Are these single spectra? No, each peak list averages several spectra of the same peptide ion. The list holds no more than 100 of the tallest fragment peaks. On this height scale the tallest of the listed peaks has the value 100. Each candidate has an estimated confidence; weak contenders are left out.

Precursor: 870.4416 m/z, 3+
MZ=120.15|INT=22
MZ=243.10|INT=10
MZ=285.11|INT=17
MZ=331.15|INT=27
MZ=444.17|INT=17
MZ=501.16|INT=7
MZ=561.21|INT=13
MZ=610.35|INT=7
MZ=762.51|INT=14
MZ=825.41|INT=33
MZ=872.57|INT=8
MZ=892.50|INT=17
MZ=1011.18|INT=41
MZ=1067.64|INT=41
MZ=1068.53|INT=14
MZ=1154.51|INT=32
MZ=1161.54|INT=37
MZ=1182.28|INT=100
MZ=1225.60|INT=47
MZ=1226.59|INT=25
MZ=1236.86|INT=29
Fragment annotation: 331.15 y3 +GVR; 444.17 y4 +L; 825.41 y7 +AM(ox)Y; 1154.51 y10 +SIE; 1225.60 y11 +A; 1011.18 y18^2+; 1182.28 y21^2+ +NDL; 501.16 b9^2+; 561.21 a5; 1067.64 y19^2+ or y9; 120.15 immonium F; 1226.59 y11 iso1
Likeliest peptide: M(ox)VNDLLEGIHFVASIEAM(ox)YLGVR
Assignment confidence: 0.90
Bond coverage: 8 of 22

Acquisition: The sample was sourced from Zea mays. The data were collected using HCD fragmentation. Low-resolution MS/MS; allow 0.5 m/z on fragment masses.